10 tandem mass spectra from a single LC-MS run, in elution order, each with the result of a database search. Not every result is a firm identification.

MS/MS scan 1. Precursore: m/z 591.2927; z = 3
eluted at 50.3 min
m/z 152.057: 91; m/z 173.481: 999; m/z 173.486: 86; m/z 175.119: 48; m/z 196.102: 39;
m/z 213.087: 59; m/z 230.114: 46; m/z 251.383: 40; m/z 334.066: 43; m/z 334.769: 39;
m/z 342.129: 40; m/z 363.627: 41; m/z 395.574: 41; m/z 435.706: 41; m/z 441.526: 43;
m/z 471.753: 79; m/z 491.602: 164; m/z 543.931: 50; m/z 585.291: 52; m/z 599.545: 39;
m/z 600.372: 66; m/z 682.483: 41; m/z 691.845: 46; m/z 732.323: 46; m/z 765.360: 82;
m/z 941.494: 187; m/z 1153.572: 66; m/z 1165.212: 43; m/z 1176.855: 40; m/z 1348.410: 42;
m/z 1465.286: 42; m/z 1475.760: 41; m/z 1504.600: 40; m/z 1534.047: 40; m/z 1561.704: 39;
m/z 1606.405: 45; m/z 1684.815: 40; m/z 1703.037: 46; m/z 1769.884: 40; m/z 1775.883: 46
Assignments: 600.372 y5+; 941.494 y8+ +PED; 1153.572 y10+ +PD; 691.845 y12++ +TQ; 765.360 y13++ +M[Oxidation]
Best candidate: AAVM[Oxidation]TQPDPEDPLKDK isolated at M+1
P(correct): 85%
Next best: other 15%
PTMs: oxidation on M4 | Chemical formula: C75H123N19O28S | Intensity explained: 14% | Organism: Chlamydomonas reinhardtii

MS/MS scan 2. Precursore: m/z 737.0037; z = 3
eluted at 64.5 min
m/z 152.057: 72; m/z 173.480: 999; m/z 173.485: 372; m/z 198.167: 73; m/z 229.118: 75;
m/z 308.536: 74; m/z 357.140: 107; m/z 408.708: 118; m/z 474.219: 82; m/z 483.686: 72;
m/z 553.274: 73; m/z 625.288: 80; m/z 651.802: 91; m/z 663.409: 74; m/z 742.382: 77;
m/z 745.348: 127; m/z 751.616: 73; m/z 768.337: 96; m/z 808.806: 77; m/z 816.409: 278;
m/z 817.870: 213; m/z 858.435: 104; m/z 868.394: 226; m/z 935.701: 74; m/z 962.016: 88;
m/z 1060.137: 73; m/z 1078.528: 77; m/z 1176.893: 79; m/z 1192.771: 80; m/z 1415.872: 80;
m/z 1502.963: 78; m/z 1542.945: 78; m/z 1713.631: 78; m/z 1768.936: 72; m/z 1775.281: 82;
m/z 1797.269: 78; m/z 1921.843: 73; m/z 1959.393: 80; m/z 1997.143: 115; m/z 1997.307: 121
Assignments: 745.348 y7+; 858.435 y8+ +L; 768.337 y14++; 817.870 y15++ +V; 868.394 y16++ +T; 474.219 b5+; 357.140 b4-H2O+
Best candidate: TGSEVTVDM[Dioxidation]DANVLTDHSTGK
P(correct): 35%
Next best: other 65%

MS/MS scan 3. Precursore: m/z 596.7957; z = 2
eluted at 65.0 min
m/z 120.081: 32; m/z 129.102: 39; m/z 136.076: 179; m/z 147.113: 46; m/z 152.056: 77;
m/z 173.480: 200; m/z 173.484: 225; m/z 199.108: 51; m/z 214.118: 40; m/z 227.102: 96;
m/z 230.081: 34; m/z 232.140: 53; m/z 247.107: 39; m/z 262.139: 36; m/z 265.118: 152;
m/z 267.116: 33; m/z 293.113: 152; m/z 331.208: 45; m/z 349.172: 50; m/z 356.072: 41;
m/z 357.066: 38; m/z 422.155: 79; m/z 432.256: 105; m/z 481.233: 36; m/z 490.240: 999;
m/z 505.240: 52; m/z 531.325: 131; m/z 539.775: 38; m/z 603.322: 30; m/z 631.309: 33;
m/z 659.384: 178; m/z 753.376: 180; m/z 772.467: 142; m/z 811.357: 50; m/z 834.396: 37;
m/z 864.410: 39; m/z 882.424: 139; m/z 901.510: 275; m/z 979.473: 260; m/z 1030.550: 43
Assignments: 147.113 y1+ +K; 262.139 y2+ +D; 349.172 y3+ +S; 753.376 y7+; 882.424 y8+ +E; 979.473 y9+ +P; 490.240 y9++; 539.775 y10++ +V; 214.118 b3+ +GGV; 129.102 y1-H2O+; 864.410 y8-H2O+; 481.233 y9-H2O++; 199.108 internal PE-CO; 227.102 internal PE; 631.309 internal PEGSFL; 120.081 immonium F
Best candidate: GGVPEGSFLSDK
P(correct): 99%
PTMs: none | Chemical formula: C52H81N13O19 | Precursor mass error: -0.3 ppm | Intensity explained: 47% | Organism: Chlamydomonas reinhardtii

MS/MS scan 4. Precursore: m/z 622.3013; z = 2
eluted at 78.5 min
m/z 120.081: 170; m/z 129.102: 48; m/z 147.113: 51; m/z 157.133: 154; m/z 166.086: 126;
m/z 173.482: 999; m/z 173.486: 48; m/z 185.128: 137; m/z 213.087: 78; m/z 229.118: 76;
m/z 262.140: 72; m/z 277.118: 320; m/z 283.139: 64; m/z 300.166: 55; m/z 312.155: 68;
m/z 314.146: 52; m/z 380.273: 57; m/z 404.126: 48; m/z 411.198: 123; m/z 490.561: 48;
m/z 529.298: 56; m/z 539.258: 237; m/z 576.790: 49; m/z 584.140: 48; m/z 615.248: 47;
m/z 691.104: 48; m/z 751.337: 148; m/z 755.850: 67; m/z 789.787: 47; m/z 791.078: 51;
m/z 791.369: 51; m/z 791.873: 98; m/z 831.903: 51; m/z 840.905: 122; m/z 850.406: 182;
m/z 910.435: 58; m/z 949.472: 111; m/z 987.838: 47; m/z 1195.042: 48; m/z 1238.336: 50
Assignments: 166.086 y1+ +F; 283.139 b3+ +PGQ; 411.198 b4+ +Q; 539.258 b5+ +Q; 751.337 b7+ +PD; 850.406 b8+ +V; 949.472 b9+ +V; 277.118 y2-H2O+; 312.155 internal PDV; 314.146 internal GQQ; 120.081 immonium F
Best candidate: PGQQQPDVVEF
P(correct): 99%
PTMs: none | Chemical formula: C55H82N14O19 | Precursor mass error: -0.0 ppm | Intensity explained: 36% | Organism: Chlamydomonas reinhardtii

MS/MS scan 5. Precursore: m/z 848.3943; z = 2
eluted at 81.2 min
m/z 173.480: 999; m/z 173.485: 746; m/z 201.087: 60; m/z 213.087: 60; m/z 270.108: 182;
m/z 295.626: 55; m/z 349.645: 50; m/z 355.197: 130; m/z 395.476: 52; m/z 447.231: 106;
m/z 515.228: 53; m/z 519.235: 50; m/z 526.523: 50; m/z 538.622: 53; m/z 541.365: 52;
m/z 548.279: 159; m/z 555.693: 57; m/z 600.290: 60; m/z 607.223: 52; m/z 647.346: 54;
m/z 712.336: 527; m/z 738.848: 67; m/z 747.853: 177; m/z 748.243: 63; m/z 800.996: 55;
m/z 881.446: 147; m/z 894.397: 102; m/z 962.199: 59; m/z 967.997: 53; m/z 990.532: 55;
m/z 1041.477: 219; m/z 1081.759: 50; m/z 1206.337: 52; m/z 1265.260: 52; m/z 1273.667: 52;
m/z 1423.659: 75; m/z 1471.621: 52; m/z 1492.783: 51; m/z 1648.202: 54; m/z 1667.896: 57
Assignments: 447.231 y4+; 548.279 y5+ +T; 647.346 y6+ +V; 881.446 y8+ +SF; 1041.477 y9+ +C[Carbamidomethyl]; 1423.659 y13+; 712.336 y13++; 747.853 y14++ +A; 201.087 b2+ +EA; 738.848 y14-H2O++; 270.108 internal PDG
Best candidate: EAAPDGLC[Carbamidomethyl]SFVTGTNR isolated at M+1
P(correct): 90%
PTMs: carbamidomethylation on C8 | Chemical formula: C70H111N21O26S | Intensity explained: 35% | Organism: Chlamydomonas reinhardtii

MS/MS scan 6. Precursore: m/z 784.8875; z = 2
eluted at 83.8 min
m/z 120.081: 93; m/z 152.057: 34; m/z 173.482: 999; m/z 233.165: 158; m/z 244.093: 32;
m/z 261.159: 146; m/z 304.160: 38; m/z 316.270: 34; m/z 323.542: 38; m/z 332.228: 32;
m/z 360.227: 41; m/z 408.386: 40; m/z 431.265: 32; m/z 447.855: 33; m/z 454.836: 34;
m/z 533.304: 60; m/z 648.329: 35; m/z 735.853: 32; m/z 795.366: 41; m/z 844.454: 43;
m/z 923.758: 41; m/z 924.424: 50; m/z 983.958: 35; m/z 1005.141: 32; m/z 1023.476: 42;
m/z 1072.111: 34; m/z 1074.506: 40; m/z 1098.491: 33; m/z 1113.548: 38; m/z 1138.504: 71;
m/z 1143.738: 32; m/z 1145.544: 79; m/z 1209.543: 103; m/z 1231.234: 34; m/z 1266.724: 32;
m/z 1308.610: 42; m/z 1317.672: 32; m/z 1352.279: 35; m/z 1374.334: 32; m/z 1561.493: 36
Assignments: 533.304 y5+; 648.329 y6+ +D; 795.366 y7+ +M[Oxidation]; 1023.476 y9+ +DI; 1138.504 y10+ +D; 1209.543 y11+ +A; 1308.610 y12+ +V; 261.159 b2+ +FL; 360.227 b3+ +V; 431.265 b4+ +A; 844.454 y8-CH4SO+; 1074.506 y10-CH4SO+; 1145.544 y11-CH4SO+; 233.165 a2+; 120.081 immonium F
Best candidate: FLVADDIM[Oxidation]DGSITR
P(correct): 99%
PTMs: oxidation on M8 | Chemical formula: C67H109N17O24S | Precursor mass error: +3.3 ppm | Intensity explained: 36% | Organism: Chlamydomonas reinhardtii

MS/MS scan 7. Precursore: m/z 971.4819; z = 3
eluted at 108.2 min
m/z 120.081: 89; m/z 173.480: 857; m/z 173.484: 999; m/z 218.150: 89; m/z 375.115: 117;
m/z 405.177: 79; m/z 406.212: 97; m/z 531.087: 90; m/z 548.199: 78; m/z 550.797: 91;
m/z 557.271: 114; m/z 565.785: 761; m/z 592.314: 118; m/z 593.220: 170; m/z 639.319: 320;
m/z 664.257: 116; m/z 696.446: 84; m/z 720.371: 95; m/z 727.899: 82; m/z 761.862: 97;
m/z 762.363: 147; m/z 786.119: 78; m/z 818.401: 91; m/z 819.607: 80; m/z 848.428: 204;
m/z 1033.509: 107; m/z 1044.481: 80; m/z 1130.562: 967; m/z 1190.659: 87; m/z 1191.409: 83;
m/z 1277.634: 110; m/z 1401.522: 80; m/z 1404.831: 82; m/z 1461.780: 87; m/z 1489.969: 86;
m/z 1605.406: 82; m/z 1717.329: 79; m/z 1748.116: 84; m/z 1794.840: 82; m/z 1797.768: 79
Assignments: 218.150 y2+ +AK; 406.212 y4+ +GM; 592.314 y6+ +SV; 720.371 y7+ +Q; 848.428 y9+ +GA; 1033.509 y11+ +GQ; 1130.562 y12+ +P; 565.785 y12++; 1277.634 y13+ +F; 639.319 y13++; 375.115 b4+; 593.220 b6+ +AF; 664.257 b7+ +A; 761.862 b15++; 818.401 b16++ +L; 557.271 y12-NH3++; 405.177 internal DAFA; 120.081 immonium F; 762.363 b15++ 13C
Best candidate: SGDDAFANYKPTIAALFPGQGAQSVGMAK
P(correct): 90%
PTMs: none | Chemical formula: C129H198N34O41S | Precursor mass error: +2.2 ppm | Intensity explained: 53% | Organism: Chlamydomonas reinhardtii

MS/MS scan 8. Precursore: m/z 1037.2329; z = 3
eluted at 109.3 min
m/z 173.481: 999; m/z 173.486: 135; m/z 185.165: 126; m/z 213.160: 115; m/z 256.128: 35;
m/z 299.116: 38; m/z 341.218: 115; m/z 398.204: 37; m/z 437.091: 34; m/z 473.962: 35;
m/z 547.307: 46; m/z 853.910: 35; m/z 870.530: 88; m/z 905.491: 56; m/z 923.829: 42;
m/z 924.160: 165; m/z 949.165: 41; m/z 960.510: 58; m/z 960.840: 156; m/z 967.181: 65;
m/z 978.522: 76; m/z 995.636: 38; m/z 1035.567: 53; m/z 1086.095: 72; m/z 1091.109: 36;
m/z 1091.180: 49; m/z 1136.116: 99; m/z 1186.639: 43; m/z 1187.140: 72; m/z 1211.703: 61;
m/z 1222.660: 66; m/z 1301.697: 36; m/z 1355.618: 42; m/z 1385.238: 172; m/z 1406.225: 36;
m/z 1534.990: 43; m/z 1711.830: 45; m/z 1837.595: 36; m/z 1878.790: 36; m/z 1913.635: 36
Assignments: 547.307 y5+; 870.530 y8+ +PIL; 978.522 y18++; 1136.116 y21++ +TTL; 1186.639 y22++ +T; 1385.238 y27++; 923.829 y27+++; 213.160 b2+ +LV; 341.218 b3+ +Q; 1301.697 b13+; 185.165 a2+; 256.128 internal PAS; 398.204 internal PASAA; 1187.140 y22++ 13C
Best candidate: LVQPASAATTTLFGNVEQAPKDPILGITEK
P(correct): 90%
PTMs: none | Chemical formula: C139H229N35O45 | Precursor mass error: +2.0 ppm | Intensity explained: 31% | Organism: Chlamydomonas reinhardtii

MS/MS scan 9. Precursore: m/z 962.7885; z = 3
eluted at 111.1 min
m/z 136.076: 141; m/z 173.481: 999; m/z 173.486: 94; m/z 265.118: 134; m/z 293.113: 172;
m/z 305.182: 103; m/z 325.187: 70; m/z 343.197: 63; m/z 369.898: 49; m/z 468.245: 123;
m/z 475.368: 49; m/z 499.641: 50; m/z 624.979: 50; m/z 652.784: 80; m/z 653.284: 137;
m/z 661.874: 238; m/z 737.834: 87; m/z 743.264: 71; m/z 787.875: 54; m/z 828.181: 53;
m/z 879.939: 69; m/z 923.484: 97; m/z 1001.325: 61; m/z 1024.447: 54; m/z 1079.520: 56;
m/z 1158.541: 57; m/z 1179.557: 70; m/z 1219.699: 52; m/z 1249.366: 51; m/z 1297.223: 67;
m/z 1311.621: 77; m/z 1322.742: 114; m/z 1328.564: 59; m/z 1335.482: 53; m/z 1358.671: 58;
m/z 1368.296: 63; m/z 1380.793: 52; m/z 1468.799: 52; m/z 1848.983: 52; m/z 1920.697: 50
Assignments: 305.182 y3+ +GTK; 468.245 y4+ +Y; 923.484 y8+; 1311.621 y11+ +EC[Carbamidomethyl]V; 293.113 b2+ +YE; 652.784 b11++; 737.834 b13++ +LG; 265.118 a2+; 136.076 immonium Y; 653.284 b11++ 13C
Best candidate: YEVANQDHSLM[Oxidation]LGVEC[Carbamidomethyl]VDNILYGTK isolated at M+2
P(correct): 90%
PTMs: oxidation on M11 and carbamidomethylation on C16 | Chemical formula: C124H194N32O43S2 | Intensity explained: 28%

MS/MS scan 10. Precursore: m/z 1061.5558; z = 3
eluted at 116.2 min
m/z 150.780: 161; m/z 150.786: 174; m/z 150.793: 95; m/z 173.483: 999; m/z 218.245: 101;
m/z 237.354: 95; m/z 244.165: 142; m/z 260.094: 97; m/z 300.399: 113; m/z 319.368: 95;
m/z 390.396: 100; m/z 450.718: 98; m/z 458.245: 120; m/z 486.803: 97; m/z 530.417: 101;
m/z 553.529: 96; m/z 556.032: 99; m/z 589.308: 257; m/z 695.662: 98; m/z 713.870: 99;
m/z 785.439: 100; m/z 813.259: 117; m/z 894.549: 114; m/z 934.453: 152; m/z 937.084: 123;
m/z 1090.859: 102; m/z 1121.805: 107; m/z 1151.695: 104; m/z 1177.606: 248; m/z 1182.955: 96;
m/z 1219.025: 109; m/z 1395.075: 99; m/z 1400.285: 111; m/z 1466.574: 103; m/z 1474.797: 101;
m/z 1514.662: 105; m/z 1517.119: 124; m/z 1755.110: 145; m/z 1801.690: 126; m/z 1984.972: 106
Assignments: 244.165 y2+ +PK; 1177.606 y11+; 589.308 y11++
Best candidate: ELLGIGASPDSPLPASDLLSAPPLPTPESDPK isolated at M+1
P(correct): 35%
Next best: other 65%

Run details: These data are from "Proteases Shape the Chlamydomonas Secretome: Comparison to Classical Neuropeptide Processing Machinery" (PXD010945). Organism: Chlamydomonas reinhardtii. Recorded for this sample: material: soluble secretome of mating gametes; extract: SDS-PAGE gel slice, tryptic digest. The proteins were cleaved with trypsin. Spectra were acquired by HCD fragmentation; the instrument was Orbitrap Fusion.